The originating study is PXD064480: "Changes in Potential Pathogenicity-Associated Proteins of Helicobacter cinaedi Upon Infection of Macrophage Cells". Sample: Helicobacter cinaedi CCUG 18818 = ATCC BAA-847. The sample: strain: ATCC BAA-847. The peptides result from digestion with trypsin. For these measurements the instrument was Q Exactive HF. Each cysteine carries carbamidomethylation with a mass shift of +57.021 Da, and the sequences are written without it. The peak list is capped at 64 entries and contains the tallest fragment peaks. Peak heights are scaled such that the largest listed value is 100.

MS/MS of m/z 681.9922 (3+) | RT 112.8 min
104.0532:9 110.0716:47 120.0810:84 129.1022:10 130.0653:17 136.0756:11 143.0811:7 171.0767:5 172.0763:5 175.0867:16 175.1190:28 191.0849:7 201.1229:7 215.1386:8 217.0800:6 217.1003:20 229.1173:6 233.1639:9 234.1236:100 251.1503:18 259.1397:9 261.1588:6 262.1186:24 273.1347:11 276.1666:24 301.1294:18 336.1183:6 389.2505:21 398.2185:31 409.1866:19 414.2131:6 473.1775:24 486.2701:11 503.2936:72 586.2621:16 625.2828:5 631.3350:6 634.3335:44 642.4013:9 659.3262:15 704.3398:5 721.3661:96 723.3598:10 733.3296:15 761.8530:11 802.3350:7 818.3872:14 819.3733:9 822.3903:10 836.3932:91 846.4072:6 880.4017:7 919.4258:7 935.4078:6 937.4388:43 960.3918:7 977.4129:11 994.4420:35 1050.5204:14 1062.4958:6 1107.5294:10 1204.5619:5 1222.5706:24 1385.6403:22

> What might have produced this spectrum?
NFFLHYGDLTDSMNLTR 0.99

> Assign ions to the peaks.
m/z 234.1236: a2
m/z 721.3661: y6
m/z 836.3932: y7
m/z 120.0810: immonium F
m/z 503.2936: y4
m/z 110.0716: immonium H
m/z 634.3335: y5
m/z 937.4388: y8
m/z 994.4420: b8
m/z 398.2185: internal FLH
m/z 175.1190: y1
m/z 473.1775: internal HYGD
m/z 1222.5706: y11
m/z 276.1666: y2
m/z 262.1186: b2
m/z 1385.6403: y12
m/z 389.2505: y3
m/z 409.1866: b3
m/z 251.1503: internal LH
m/z 301.1294: internal HY
m/z 659.3262: b5
m/z 1050.5204: y9
m/z 818.3872: y14++
m/z 486.2701: y4-NH3
m/z 136.0756: immonium Y
m/z 761.8530: y13++
m/z 977.4129: b8-NH3
m/z 273.1347: internal HY-CO
m/z 1107.5294: b9
m/z 822.3903: b6
m/z 104.0532: immonium M
m/z 819.3733: y7-NH3
m/z 259.1397: y2-NH3
m/z 233.1639: internal FL-CO
m/z 215.1386: internal LT
m/z 919.4258: y8-H2O
m/z 201.1229: internal DL-CO
m/z 414.2131: internal LHY
m/z 261.1588: internal FL
m/z 631.3350: a5
m/z 336.1183: internal YGD
m/z 217.0800: internal TD
m/z 229.1173: internal DL
m/z 1204.5619: y11-H2O
m/z 704.3398: y6-NH3

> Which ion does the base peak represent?
mz=234.1236; ion=a2; description=the first 2 residues (NF), charge 1+, minus CO